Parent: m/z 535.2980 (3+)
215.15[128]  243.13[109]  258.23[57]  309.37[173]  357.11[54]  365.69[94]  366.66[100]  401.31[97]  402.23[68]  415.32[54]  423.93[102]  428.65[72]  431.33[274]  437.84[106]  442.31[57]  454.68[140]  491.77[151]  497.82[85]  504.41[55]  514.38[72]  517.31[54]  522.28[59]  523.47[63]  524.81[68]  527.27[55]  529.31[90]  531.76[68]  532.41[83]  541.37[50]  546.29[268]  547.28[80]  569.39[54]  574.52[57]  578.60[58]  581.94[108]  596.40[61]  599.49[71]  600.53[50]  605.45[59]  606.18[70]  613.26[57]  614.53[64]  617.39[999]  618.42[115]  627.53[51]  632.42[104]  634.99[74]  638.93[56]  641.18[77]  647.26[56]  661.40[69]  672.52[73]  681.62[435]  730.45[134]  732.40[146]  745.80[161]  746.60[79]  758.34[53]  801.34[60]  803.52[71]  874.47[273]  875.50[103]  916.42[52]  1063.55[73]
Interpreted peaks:
- a2, 215.15
- b2, 243.13
- y6²⁺, 309.37
- y7²⁺, 365.69
- y8²⁺, 401.31
- y4, 431.33
- b8²⁺, 437.84
- b4, 442.31
- y13³⁺, 454.68
- y14³⁺, 497.82
- y10²⁺, 532.41
- b5, 541.37
- y5, 546.29
- y5 M+1, 547.28
- y11²⁺, 581.94
- y6, 617.39
- y6 M+1, 618.42
- y13²⁺, 681.62
- y7, 730.45
- y14²⁺, 745.80
- b7, 803.52
- b8, 874.47
- b8 M+1, 875.50
- y9, 916.42
- y10, 1063.55
Best candidate: IEKAVFDAIADGRAK (prob. 99%)
Monoisotopic mass: 1602.8730 Da | Precursor mass error: -0.5 ppm | Bond coverage: 10 of 14 | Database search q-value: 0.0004 | Protein: Probable isocitrate dehydrogenase [NAD] subunit alpha, mitochondrial (idha-1, Q93714) | Taxon: Caenorhabditis elegans | Order taken from the database: K3-A4, G12-K15

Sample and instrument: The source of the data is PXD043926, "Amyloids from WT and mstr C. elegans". Species of origin: Caenorhabditis elegans. Peptides were produced with trypsin as the protease. Mass spectrometer: Orbitrap Fusion Lumos. Fragmentation method: HCD. Low-resolution MS/MS; allow 0.5 m/z on fragment masses.